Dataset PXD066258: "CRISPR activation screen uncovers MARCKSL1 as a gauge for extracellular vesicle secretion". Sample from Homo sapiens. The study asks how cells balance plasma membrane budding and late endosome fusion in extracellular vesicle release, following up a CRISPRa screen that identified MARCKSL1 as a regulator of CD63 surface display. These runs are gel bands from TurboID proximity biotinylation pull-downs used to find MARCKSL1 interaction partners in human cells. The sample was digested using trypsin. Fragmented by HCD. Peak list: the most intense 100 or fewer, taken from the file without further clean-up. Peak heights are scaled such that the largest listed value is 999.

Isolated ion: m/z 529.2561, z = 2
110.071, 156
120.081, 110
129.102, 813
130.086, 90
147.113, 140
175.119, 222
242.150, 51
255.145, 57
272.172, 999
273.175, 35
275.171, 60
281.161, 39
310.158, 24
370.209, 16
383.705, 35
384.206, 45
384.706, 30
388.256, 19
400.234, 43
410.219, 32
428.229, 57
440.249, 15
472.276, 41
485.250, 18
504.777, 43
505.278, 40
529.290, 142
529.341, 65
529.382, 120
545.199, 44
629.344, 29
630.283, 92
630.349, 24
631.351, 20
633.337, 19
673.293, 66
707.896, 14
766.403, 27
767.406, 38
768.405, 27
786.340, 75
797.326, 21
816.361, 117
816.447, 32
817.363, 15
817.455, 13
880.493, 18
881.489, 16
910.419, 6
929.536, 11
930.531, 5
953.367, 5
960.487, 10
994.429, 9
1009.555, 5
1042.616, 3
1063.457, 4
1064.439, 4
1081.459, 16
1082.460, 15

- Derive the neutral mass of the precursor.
  First m/z − 1.00728, then × 2: 1056.498 Da.

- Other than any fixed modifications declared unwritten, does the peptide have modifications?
  The answer is yes: acetylation on the N-terminus.

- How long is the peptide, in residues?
  Peptide length = 9 residues.

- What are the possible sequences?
  (ac)-AKWGEGDPR
Conf.: secure

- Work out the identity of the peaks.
  175.119 → y_1
242.150 → b_2
255.145 → y_2-NH3
272.172 → y_2
273.175 → y_2 isotope
400.234 → a_3
410.219 → b_3-H2O
428.229 → b_3
485.250 → b_4
630.283 → y_6
786.340 → b_7
816.361 → y_7
817.363 → y_7 isotope

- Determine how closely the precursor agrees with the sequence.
  Theory gives m/z 529.2567; the error is then -1.1 ppm.

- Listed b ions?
  b2, b3, b4 and b7.

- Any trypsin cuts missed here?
  1 (after K2).